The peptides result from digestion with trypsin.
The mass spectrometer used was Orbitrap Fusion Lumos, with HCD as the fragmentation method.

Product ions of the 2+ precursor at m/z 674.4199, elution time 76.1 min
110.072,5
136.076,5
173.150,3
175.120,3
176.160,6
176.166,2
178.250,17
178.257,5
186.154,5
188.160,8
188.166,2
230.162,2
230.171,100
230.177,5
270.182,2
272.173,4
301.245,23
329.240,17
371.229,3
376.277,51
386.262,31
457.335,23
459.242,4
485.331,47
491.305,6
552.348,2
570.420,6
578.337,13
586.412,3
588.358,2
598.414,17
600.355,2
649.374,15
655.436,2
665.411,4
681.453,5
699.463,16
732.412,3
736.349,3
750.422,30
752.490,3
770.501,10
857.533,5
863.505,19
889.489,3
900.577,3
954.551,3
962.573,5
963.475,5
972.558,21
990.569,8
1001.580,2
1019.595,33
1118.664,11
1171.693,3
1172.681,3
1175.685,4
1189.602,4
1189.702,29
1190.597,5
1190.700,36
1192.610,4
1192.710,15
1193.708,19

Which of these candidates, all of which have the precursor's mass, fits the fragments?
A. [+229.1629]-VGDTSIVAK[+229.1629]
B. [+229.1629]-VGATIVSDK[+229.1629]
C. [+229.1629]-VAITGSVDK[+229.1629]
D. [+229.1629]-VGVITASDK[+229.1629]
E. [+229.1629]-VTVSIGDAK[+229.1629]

Option D. b and y ions with a match: 6 for A, 10 for B, 6 for C, 16 for D and 4 for E.

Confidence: 99%
Labelled peaks: tag ion at 230.171, y1 at 376.277, b3 at 485.331, y8 at 1019.595, b2 at 386.262, y5 at 750.422, a3 at 457.335, a1 at 301.245, b8 at 972.558, y6 at 863.505, b1 at 329.240, b4 at 598.414, b5 at 699.463, y4 at 649.374, y3 at 578.337, b6 at 770.501, y2 at 491.305, a4 at 570.420, b7 at 857.533, y7 at 962.573, b5-H2O at 681.453, precursor-H2O 2+ at 665.411, b6-H2O at 752.490, y5-H2O at 732.412, b8-H2O at 954.551, internal-GVIT at 371.229, y8-H2O at 1001.580, internal-GVI at 270.182